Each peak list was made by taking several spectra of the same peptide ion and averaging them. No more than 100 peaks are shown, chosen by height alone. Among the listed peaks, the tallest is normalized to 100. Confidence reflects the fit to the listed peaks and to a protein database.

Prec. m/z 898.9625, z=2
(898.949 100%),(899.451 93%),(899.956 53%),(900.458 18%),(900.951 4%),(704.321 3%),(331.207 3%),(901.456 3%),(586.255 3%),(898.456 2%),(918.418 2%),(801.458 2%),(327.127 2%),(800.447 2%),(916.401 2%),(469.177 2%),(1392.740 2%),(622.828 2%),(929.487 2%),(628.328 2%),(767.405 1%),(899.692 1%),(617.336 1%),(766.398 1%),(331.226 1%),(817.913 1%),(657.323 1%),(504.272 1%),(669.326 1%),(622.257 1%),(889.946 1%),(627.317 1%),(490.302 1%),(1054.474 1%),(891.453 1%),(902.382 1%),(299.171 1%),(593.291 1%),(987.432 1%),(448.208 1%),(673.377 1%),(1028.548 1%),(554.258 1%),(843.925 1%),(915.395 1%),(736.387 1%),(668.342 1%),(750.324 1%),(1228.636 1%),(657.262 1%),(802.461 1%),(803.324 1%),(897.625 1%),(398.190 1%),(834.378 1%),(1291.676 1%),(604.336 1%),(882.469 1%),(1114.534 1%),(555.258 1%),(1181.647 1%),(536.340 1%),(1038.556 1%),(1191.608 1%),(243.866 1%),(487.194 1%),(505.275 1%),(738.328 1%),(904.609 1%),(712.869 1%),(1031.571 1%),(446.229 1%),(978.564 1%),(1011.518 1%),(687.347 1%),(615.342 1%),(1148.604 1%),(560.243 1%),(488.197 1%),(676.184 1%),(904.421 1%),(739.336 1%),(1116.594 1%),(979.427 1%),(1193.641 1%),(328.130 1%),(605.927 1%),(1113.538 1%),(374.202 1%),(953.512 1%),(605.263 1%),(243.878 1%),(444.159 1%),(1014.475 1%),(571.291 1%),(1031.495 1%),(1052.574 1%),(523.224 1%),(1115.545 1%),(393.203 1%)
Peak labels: 331.23 y2, 446.23 y3, 704.32 y5, 918.42 y7, 1031.50 y8, 327.13 b2, 554.26 b4, 766.40 b6, 978.56 b8, 1014.48 y8-NH3, 1113.54 y9-NH3, 889.95 prec-H2O^2, 898.95 prec^2, 328.13 b2+i, 899.45 prec^2+i, 899.96 prec^2+2i, 900.46 prec^2+3i, 1114.53 y9-NH3+i, 1115.55 y9-NH3+2i
Peptide: YYLNLVLVDEEDRR
Match probability: 0.99
Other candidates: none
Modifications: none | Formula: C80H125N21O26 | Explained intensity: 76% | Cleavages seen: 8 of 13 | Order not shown by the fragments: L3-N4, L5-V6

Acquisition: The sample material stems from Zea mays. Fragmentation used: CID.